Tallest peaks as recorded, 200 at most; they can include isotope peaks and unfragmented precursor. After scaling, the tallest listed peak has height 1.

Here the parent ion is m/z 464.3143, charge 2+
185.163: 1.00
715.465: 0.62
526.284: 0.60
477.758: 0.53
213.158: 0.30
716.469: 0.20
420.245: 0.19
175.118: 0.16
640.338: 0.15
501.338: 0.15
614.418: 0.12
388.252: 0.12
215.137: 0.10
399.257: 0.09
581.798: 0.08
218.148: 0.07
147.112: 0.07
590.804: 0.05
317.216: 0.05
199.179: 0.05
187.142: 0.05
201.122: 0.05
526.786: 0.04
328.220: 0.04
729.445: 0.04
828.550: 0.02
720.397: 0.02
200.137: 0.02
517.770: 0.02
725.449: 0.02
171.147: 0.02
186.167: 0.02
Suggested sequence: VLTLIAVAK
Probability correct: 99%
Close rivals: none
PTMs: none
Formula: C44H82N10O11
Theoretical neutral mass: 926.6165 Da
Matched intensity: 61%
Cleavages seen: 8 of 8
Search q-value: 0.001
Order taken from the database: none
Assigned peaks: 147.11 [y1]; 185.16 [a2]; 186.17 [a2 M+1]; 187.14 [LT-CO internal]; 200.14 [y2-H2O]; 201.12 [y2-NH3]; 213.16 [b2]; 215.14 [LT internal]; 218.15 [y2]; 317.22 [y3]; 328.22 [LTL internal]; 388.25 [y4]; 399.26 [TLIA internal]; 501.34 [y5]; 614.42 [y6]; 715.47 [y7]; 716.47 [y7 M+1]; 828.55 [y8]

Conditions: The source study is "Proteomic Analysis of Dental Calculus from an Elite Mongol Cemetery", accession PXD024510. Experimental condition: organism: Homo sapiens; material: dental calculus (archaeological); extract: SP3 protein extraction, trypsin digest. enzyme=trypsin. For these measurements the instrument was Q Exactive.